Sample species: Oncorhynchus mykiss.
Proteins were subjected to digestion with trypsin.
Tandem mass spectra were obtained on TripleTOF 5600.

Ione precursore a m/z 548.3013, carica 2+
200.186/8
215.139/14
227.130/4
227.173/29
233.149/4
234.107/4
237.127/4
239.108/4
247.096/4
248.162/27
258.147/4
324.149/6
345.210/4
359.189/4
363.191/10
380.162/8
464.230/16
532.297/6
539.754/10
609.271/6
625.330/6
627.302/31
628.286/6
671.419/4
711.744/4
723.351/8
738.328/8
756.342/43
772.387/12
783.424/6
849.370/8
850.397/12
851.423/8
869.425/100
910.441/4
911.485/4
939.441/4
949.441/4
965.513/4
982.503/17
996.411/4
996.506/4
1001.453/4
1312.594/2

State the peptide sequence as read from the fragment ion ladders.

Precursor m/z 548.3013, charge 2+, neutral mass 1094.588 Da.

Take water plus a proton (19.018) as the start and read the y series from the C-terminus:
y2 248.162: +229.144 = a gap consistent with K + T
y3 363.191: +115.029 = D
y4 464.230: +101.039 = T
y5 627.302: +163.072 = Y
y6 756.342: +129.040 = E
y7 869.425: +113.083 = L/I
y8 982.503: +113.078 = L/I
Subtracting the last y ion from MH+: 113.09 = L/I

Reading, N- to C-terminus: LLLEYTD<229.144> (unresolved stretches are given as masses). I and L are not distinguished.

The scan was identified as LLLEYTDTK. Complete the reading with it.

229.144 = TK (calculated 229.143)
The peptide's calculated mass is 1094.586 Da.

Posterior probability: 0.99
Assigned peaks:
mz,ion
869.425,y7
756.342,y6
627.302,y5
227.173,b2
248.162,y2
982.503,y8
464.230,y4
363.191,y3
738.328,y6-H2O
851.423,y7-H2O